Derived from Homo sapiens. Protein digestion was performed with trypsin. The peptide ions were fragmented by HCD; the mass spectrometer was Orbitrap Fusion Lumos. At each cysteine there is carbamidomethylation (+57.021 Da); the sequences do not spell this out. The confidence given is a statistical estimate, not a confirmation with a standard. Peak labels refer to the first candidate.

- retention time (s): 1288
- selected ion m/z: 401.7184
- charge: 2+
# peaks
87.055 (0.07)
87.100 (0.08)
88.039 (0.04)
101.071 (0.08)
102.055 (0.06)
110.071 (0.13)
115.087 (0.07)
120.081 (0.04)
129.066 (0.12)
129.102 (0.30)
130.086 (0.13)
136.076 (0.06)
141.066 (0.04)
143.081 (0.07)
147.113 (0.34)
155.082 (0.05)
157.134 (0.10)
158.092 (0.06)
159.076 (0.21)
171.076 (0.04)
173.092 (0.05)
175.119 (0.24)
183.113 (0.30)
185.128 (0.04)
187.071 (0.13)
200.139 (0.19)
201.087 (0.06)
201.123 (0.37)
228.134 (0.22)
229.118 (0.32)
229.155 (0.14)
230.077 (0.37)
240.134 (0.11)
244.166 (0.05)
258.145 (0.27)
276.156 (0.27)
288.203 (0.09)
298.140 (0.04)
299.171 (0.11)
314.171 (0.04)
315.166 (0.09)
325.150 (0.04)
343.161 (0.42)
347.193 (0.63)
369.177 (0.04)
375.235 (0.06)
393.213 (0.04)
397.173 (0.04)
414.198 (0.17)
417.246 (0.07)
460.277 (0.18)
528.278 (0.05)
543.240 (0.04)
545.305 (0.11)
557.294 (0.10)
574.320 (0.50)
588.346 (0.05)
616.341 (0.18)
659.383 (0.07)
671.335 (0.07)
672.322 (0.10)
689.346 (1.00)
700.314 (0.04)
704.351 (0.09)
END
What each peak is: imm(N) at 87.055, imm(D) at 88.039, imm(E) at 102.055, y1-H2O at 129.102, y1-NH3 at 130.086, y1 at 147.113, int(IA-CO) at 157.134, int(AE-CO) at 173.092, int(IA) at 185.128, int(NI-CO) at 200.139, int(AE) at 201.087, a2 at 201.123, int(NI) at 228.134, b2 at 229.118, int(DN) at 230.077, y2-H2O at 258.145, y2 at 276.156, int(NIA) at 299.171, int(IAE) at 314.171, a3 at 315.166, b3-H2O at 325.150, b3 at 343.161, y3 at 347.193, int(DNIA) at 414.198, y4 at 460.277, y5-NH3 at 557.294, y5 at 574.320, y6-H2O at 671.335, y6-NH3 at 672.322, y6 at 689.346
Putative peptide: LDNIAEK, probability 99%
Elemental formula: C34H59N9O13
Theoretical neutral mass: 801.4232 Da
Precursor mass error: -1.2 ppm
Cleavages seen: 6 of 6
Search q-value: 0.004
Protein match: Collagen alpha-3(VI) chain (COL6A3, P12111)
Taxon: Homo sapiens